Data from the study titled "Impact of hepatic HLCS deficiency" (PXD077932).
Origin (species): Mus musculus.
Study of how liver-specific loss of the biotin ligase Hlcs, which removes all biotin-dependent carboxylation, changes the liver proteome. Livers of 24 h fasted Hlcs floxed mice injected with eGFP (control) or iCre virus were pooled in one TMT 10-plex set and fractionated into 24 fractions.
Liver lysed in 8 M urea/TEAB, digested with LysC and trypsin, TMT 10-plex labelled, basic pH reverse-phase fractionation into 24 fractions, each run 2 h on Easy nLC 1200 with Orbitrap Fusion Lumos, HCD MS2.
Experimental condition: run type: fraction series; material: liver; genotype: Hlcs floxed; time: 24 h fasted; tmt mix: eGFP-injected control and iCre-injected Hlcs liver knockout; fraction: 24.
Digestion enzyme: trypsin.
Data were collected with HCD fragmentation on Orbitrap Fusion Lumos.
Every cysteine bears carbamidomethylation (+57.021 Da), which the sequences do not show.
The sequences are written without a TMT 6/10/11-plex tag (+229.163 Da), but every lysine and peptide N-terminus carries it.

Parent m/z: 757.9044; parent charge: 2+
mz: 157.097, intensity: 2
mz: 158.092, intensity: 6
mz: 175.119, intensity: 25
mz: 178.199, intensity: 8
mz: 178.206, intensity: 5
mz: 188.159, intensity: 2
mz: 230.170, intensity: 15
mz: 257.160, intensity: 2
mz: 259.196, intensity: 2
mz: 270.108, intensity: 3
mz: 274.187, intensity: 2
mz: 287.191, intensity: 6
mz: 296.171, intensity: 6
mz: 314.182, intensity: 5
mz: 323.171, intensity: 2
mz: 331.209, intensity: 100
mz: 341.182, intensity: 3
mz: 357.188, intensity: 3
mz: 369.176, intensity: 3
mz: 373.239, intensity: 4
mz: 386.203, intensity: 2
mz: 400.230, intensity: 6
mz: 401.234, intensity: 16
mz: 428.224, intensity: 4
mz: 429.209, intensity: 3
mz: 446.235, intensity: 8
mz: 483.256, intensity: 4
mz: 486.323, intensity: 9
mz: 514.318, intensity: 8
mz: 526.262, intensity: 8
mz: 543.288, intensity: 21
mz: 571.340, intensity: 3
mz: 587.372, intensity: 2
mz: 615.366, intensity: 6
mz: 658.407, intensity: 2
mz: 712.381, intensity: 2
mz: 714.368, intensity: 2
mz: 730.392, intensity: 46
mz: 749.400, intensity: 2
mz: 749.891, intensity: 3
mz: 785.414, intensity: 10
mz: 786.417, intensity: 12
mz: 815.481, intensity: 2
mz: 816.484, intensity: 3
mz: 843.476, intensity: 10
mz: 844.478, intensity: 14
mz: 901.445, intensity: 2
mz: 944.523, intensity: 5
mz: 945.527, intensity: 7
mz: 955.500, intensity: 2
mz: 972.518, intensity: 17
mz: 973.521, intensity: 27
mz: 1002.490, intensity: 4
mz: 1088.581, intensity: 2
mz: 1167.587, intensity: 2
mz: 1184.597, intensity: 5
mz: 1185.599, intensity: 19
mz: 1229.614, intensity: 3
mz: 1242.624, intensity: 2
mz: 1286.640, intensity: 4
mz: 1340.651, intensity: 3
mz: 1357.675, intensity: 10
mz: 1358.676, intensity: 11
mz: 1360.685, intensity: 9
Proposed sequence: GNLTDLEPN[Deamidated]GVR
P(correct): 99%
PTMs: deamidation on N9
Chemical formula: C61[13C]4H108N17[15N]O23
Calculated monoisotopic mass: 1513.7939 Da
Precursor error: +0.2 ppm
Intensity explained: 66%
Cleavages seen: 11 of 11
Protein match: 4-hydroxyphenylpyruvate dioxygenase (Hpd, P49429)
Organism: Mus musculus
Measured neutral mass: 1513.794 Da
Fragment matches:
157.097,GV internal
158.092,y1-NH3+
175.119,y1+
230.170,cleaved tag
257.160,y2-NH3+
259.196,a1+
270.108,PN[Deamidated]G internal
274.187,y2+
287.191,b1+
314.182,y3-NH3+
331.209,y3+
369.176,PN[Deamidated]GV internal
373.239,a2+
401.234,b2+
428.224,y4-H2O+
429.209,y4-NH3+
446.235,y4+
486.323,a3+
514.318,b3+
526.262,y5-NH3+
543.288,y5+
587.372,a4+
615.366,b4+
712.381,b5-H2O+
730.392,b5+
785.414,y7+
815.481,a6+
843.476,b6+
944.523,a7+
955.500,b7-NH3+
972.518,b7+
1184.597,b9+